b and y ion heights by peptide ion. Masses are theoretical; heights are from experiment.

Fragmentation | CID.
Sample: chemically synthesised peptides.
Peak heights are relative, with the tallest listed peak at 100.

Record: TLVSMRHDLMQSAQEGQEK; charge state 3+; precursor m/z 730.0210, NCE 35
215.139 / 5% b2 | 231.121 / 1% y4 2+ | 276.155 / 4% y2 | 314.207 / 5% b3
395.190 / 1% y7 2+ | 401.239 / 4% b4 | 404.214 / 5% y3 | 413.224 / 5% b7 2+
461.235 / 36% y4 | 470.737 / 37% b8 2+ | 527.279 / 40% b9 2+ | 532.280 / 7% b5
568.256 / 7% y10 2+ | 590.278 / 22% y5 | 592.799 / 42% b10 2+ | 624.798 / 9% y11 2+
656.829 / 55% b11 2+ | 688.381 / 29% b6 | 700.345 / 58% b12 2+ | 718.337 / 100% y6
750.841 / 8% y13 2+ | 789.374 / 27% y7 | 799.893 / 23% b14 2+ | 825.440 / 6% b7
828.892 / 19% y14 2+ | 864.414 / 22% b15 2+ | 876.406 / 52% y8 | 892.925 / 9% b16 2+
894.412 / 11% y15 2+ | 937.928 / 94% y16 2+ | 956.954 / 15% b17 2+ | 1004.464 / 19% y9
1053.551 / 9% b9 | 1135.505 / 14% y10 | 1184.591 / 11% b10 | 1248.589 / 6% y11
1312.650 / 4% b11 | 1363.616 / 2% y12 | 1399.682 / 1% b12 | 1470.719 / 1% b13

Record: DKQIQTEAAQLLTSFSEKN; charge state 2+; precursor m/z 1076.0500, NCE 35
372.188 / 11% b3 | 390.198 / 4% y3 | 477.230 / 18% y4 | 485.272 / 18% b4
493.251 / 1% b9 2+ | 557.280 / 1% b10 2+ | 613.330 / 14% b5 | 619.325 / 1% y11 2+
624.299 / 19% y5 | 670.364 / 1% b12 2+ | 711.331 / 49% y6 | 714.378 / 11% b6
719.365 / 14% y13 2+ | 764.404 / 2% b14 2+ | 769.888 / 2% y14 2+ | 812.378 / 82% y7
843.421 / 25% b7 | 881.455 / 4% b16 2+ | 890.460 / 5% y16 2+ | 914.458 / 22% b8
925.463 / 68% y8 | 954.489 / 5% y17 2+ | 985.495 / 32% b9 | 1010.023 / 40% b18 2+
1018.537 / 100% y18 2+ | 1038.547 / 58% y9 | 1113.553 / 33% b10 | 1166.605 / 38% y10
1226.638 / 45% b11 | 1237.642 / 54% y11 | 1308.679 / 62% y12 | 1339.722 / 73% b12
1437.722 / 34% y13 | 1440.769 / 37% b13 | 1527.801 / 11% b14 | 1538.770 / 56% y14
1666.828 / 34% y15 | 1674.870 / 16% b15 | 1761.902 / 9% b16 | 1779.912 / 24% y16
1890.944 / 16% b17 | 1907.971 / 6% y17

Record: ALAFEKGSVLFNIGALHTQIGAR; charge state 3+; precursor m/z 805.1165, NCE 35
256.166 / 7% b3 | 303.178 / 7% y3 | 359.200 / 3% b7 2+ | 391.717 / 27% y7 2+
403.234 / 6% b4 | 416.262 / 12% y4 | 448.259 / 6% y8 2+ | 452.250 / 2% b9 2+
512.288 / 27% y10 2+ | 532.277 / 10% b5 | 544.320 / 25% y5 | 582.327 / 10% b11 2+
625.852 / 16% y12 2+ | 639.348 / 17% b12 2+ | 645.368 / 65% y6 | 660.372 / 20% b6
695.890 / 51% b13 2+ | 699.386 / 33% y13 2+ | 717.393 / 24% b7 | 724.401 / 28% b14 2+
755.928 / 18% y14 2+ | 759.919 / 24% b15 2+ | 782.427 / 100% y7 | 816.461 / 8% b16 2+
848.978 / 37% y16 2+ | 877.489 / 86% y17 2+ | 895.511 / 32% y8 | 903.493 / 19% b9
935.515 / 20% b18 2+ | 941.536 / 77% y18 2+ | 966.548 / 28% y9 | 999.544 / 27% b19 2+
1006.058 / 41% y19 2+ | 1016.578 / 26% b10 | 1023.569 / 86% y10 | 1056.086 / 31% b20 2+
1079.592 / 23% y20 2+ | 1084.597 / 15% b21 2+ | 1115.111 / 28% y21 2+ | 1120.115 / 19% b22 2+
1136.653 / 9% y11 | 1163.646 / 10% b11 | 1171.653 / 3% y22 2+ | 1250.696 / 9% y12
1277.689 / 12% b12 | 1390.773 / 4% b13 | 1397.765 / 2% y13 | 1447.794 / 1% b14
1510.849 / 2% y14 | 1518.832 / 3% b15 | 1631.916 / 6% b16 | 1753.971 / 1% y17
1870.022 / 1% b18